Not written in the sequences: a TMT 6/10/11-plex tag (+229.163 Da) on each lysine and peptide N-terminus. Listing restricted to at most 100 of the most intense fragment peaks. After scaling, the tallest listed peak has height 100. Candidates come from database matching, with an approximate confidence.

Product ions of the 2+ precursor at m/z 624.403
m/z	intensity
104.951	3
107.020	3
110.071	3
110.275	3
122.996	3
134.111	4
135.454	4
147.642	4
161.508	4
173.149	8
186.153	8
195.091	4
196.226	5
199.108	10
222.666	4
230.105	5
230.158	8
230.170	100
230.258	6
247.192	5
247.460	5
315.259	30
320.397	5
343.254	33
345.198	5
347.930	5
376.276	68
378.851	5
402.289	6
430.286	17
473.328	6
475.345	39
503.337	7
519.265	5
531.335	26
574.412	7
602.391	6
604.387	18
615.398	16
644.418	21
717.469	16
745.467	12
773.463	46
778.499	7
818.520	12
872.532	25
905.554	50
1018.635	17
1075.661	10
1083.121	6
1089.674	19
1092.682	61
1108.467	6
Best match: LSTLEVK
Confidence: very strong
Competing matches: -
Share of listed intensity explained: 67%; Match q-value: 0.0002; Neutral mass: 1246.791 Da
Interpreted peaks:
- 230.170: whole tag
- 315.259: a(1)
- 343.254: b(1)
- 376.276: y(1)
- 402.289: a(2)
- 430.286: b(2)
- 475.345: y(2)
- 503.337: a(3)
- 531.335: b(3)
- 604.387: y(3)
- 615.398: p-H2O²⁺
- 644.418: b(4)
- 717.469: y(4)
- 745.467: a(5)
- 773.463: b(5)
- 818.520: y(5)
- 872.532: b(6)
- 905.554: y(6)

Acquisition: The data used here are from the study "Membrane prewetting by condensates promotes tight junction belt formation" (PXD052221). The sample material stems from Canis lupus familiaris. Proteins were subjected to digestion with trypsin. Mass spectrometer used: Orbitrap Fusion Lumos.